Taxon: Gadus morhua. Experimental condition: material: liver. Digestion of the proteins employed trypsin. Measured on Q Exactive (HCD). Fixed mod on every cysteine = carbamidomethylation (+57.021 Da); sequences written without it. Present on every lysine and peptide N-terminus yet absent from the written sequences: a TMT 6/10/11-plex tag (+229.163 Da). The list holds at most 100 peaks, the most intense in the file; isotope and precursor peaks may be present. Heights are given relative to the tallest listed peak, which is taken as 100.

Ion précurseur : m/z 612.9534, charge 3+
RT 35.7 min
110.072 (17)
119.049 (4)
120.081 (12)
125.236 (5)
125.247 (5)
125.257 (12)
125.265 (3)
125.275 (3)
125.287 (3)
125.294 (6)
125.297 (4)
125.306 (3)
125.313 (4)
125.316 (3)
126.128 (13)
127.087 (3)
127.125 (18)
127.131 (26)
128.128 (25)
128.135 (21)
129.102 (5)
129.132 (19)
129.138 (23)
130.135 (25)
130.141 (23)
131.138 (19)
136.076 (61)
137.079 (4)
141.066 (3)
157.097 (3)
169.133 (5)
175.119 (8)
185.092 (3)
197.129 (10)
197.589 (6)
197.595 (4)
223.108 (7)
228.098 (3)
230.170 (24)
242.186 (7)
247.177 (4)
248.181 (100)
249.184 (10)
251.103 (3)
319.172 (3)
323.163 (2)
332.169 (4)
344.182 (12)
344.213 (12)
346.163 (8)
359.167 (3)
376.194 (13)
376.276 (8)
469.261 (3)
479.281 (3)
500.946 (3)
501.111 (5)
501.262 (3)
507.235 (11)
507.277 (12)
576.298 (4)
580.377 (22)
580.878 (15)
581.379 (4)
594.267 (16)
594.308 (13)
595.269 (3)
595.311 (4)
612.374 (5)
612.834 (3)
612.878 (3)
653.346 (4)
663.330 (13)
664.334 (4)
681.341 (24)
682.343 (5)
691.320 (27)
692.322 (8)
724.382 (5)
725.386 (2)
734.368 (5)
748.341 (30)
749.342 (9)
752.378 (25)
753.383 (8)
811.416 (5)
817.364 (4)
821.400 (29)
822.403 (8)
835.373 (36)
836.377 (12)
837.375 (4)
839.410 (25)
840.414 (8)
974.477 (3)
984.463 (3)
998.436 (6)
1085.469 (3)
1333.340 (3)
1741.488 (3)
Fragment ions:
126.128	reporter
127.125	reporter
127.131	reporter
128.128	reporter
128.135	reporter
129.132	reporter
129.138	reporter
130.135	reporter
130.141	reporter
131.138	reporter
136.076	Imm-Y
137.079	Imm-Y isotope
157.097	internal PS-28
175.119	y1
185.092	internal PS
223.108	internal YS-28
230.170	intact tag
251.103	internal YS
319.172	y3
344.213	b1
346.163	y7^2+
359.167	y4-17
376.194	y4
479.281	a2
507.235	y5
507.277	b2
576.298	b3-18
594.267	y6
594.308	b3
595.269	y6 isotope
595.311	b3 isotope
653.346	a4
663.330	b4-18
664.334	b4-18 isotope
681.341	b4
682.343	b4 isotope
691.320	y7
692.322	y7 isotope
724.382	a5
725.386	a5 isotope
734.368	b5-18
748.341	y8
749.342	y8 isotope
752.378	b5
753.383	b5 isotope
811.416	a6
817.364	y9-18
821.400	b6-18
822.403	b6-18 isotope
835.373	y9
836.377	y9 isotope
837.375	y9 2nd isotope
839.410	b6
840.414	b6 isotope
984.463	b7-18
998.436	y10
1085.469	y11
Likeliest peptide: NYSSASYSGPSMGGSR (confident)
Modified residues: only the fixed ones | Formula: C73[13C]4H118N21[15N]O28S | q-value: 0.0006 | Observed mass: 1835.838 Da | Order not fixed by the main ion series: G14-S15